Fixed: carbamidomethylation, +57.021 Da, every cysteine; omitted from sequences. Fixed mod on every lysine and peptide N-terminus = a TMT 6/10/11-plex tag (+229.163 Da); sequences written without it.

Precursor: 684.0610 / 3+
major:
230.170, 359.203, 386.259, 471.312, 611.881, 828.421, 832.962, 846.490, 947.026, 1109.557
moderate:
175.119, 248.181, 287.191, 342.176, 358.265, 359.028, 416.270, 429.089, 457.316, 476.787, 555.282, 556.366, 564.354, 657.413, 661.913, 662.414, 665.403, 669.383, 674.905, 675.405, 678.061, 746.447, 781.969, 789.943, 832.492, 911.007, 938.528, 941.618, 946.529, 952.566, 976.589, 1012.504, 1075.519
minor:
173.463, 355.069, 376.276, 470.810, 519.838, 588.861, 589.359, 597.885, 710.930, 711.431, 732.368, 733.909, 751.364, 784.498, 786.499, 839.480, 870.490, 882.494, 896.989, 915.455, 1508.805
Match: GVPTKPPSPTAAEPSR
P(correct): 0.99
Runners-up: none
PTMs: only the fixed ones; Molecular formula: C85[13C]8H154N22[15N]2O27; Calculated monoisotopic mass: 2049.1624 Da; Precursor mass error: -0.6 ppm; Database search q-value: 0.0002; Protein match: DUF155 domain-containing protein (CTHT_0016290, G0S280); Location: 101-116; Observed mass: 2049.161 Da; Residues whose order the peaks leave open: P3-T4, P9-T10, P14-S15
Explained peaks: 175.119: y1, 230.170: cleaved tag, 287.191: b1, 342.176: y3-NH3, 358.265: a2, 359.203: y3, 386.259: b2, 471.312: b5²⁺, 519.838: b6²⁺, 555.282: y11²⁺, 556.366: internal PTK, 611.881: b8²⁺, 678.061: precursor-H2O³⁺, 710.930: b10²⁺, 711.431: b10²⁺ 13C, 733.909: y12²⁺, 746.447: b11²⁺, 781.969: b12²⁺, 828.421: y8, 832.962: y14²⁺, 846.490: b13²⁺, 882.494: y15²⁺, 915.455: y9, 938.528: b15²⁺, 941.618: b5, 1012.504: y10, 1109.557: y11

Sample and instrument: The sample was taken from Thermochaetoides thermophila. The peptides come from proteins digested with trypsin. Tandem mass spectra were obtained on Q Exactive Plus by means of HCD fragmentation.